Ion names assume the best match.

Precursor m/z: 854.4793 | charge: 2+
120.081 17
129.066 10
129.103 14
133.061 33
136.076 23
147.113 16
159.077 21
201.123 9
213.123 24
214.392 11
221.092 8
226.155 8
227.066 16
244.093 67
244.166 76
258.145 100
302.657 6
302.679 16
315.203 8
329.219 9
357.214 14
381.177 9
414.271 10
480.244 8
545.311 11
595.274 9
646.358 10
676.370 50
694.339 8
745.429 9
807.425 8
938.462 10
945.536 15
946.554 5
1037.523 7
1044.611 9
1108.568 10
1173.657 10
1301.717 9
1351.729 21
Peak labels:
| m/z | ion |
|---|---|
| 129.10 | y1-H2O |
| 147.11 | y1 |
| 159.08 | b2 |
| 226.16 | y2-H2O |
| 244.17 | y2 |
| 258.15 | b3 |
| 315.20 | y3 |
| 329.22 | a4 |
| 357.21 | b4 |
| 381.18 | int. PPAD |
| 414.27 | y4 |
| 480.24 | int. PPADV |
| 545.31 | y5 |
| 595.27 | int. PPADVD |
| 676.37 | y13 2+ |
| 1351.73 | y13 |
Putative peptide: TGVVPPADVDVIMVAPK
How sure: fairly confident, 90%
Modified residues: none; Formula: C77H130N18O23S; Error: +9.6 ppm; Matched intensity: 52%; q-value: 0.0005; Residues whose order the peaks leave open: T1-G2, P5-I12

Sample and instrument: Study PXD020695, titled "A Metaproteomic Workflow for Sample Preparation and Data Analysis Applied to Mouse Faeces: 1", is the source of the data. Sample conditions: organism: mouse gut metagenome; material: faeces. The protease here was trypsin. Measured on Q Exactive HF (HCD).